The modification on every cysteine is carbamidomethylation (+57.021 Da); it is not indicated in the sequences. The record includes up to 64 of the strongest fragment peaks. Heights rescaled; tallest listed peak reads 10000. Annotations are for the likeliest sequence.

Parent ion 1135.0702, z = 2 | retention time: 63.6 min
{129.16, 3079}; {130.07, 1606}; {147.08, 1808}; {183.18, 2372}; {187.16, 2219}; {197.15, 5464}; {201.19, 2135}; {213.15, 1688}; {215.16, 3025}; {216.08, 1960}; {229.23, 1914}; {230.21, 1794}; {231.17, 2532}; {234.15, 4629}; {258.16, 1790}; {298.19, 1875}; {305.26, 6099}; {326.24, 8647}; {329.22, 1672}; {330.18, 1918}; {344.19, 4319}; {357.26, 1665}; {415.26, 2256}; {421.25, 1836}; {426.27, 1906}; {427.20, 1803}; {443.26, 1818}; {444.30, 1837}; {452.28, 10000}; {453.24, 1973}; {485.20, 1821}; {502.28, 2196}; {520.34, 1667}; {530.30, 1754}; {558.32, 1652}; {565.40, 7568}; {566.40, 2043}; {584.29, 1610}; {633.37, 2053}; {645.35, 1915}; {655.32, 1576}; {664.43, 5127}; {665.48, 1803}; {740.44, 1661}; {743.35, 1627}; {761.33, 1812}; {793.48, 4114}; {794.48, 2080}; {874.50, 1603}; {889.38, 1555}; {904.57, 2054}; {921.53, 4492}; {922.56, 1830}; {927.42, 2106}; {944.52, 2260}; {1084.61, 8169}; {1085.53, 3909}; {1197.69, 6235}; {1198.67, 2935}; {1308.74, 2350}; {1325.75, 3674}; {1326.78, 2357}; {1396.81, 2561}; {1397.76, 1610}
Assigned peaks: 129.16 (y1-H2O), 147.08 (y1), 187.16 (a2), 197.15 (b2-H2O), 215.16 (b2), 234.15 (y2), 305.26 (y3), 326.24 (b3-H2O), 344.19 (b3), 415.26 (a4), 426.27 (b4-NH3), 443.26 (b4), 452.28 (y4), 453.24 (y4 M+1), 530.30 (a5), 558.32 (b5), 565.40 (y5), 566.40 (y5 M+1), 655.32 (b6-NH3), 664.43 (y6), 665.48 (y6 M+1), 793.48 (y7), 794.48 (y7 M+1), 904.57 (y8-NH3), 921.53 (y8), 922.56 (y8 M+1), 927.42 (b9-NH3), 944.52 (b9), 1084.61 (y9), 1085.53 (y9 M+1), 1197.69 (y10), 1198.67 (y10 M+1), 1308.74 (y11-NH3), 1325.75 (y11), 1326.78 (y11 M+1), 1396.81 (y12), 1397.76 (y12 M+1)
Rank 1: LTEVDNSNAQLYQEVLFASK (prob. 0.99)
Modified residues: none | Calculated monoisotopic mass: 2268.1274 Da | Error: -0.7 ppm | Explained intensity: 72% | Bonds covered: 16 of 19 | Measured neutral mass: 2268.126 Da | Stretches of unproven order: L1-T2, N6-N8

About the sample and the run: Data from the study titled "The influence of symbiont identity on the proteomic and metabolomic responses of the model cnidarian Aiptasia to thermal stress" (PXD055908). The sample under study is from Exaiptasia diaphana. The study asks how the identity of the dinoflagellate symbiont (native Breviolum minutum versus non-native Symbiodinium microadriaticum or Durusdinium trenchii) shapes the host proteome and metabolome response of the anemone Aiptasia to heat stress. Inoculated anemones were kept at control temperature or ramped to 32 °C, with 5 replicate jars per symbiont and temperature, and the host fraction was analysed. Proteolysis: trypsin. These are HCD spectra acquired on Orbitrap Fusion Lumos. Fragment masses are of low resolution, good to about 0.5 m/z.